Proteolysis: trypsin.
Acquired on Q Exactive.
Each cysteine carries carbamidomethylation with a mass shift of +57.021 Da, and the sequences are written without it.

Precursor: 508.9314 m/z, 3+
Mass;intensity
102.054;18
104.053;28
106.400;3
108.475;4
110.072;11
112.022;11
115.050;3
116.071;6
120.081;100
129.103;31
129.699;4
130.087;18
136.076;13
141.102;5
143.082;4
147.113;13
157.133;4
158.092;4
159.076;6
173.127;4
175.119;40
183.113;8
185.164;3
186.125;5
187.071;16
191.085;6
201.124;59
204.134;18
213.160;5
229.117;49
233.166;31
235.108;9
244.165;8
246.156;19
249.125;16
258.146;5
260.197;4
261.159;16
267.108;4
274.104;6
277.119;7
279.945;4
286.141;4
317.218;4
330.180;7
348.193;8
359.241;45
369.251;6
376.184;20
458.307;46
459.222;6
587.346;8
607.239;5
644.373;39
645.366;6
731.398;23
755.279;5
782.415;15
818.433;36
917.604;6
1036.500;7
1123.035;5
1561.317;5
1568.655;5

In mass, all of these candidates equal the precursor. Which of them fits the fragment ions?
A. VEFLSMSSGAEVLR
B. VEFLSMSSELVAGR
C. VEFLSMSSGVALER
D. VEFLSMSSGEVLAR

Choice D (VEFLSMSSGEVLAR).

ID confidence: 99%
Peak labels: 102.054 [Imm-E], 104.053 [Imm-M], 120.081 [Imm-F], 158.092 [y_1-NH3], 159.076 [internal GE-CO], 175.119 [y_1], 185.164 [internal VL-CO], 187.071 [internal GE], 201.124 [a_2], 213.160 [internal VL], 229.117 [b_2], 233.166 [internal FL-CO], 246.156 [y_2], 249.125 [internal EF-CO], 261.159 [internal FL], 274.104 [internal SGE], 277.119 [internal EF], 286.141 [internal GEV], 348.193 [a_3], 359.241 [y_3], 376.184 [b_3], 458.307 [y_4], 587.346 [y_5], 644.373 [y_6], 731.398 [y_7], 818.433 [y_8], 1036.500 [y_10]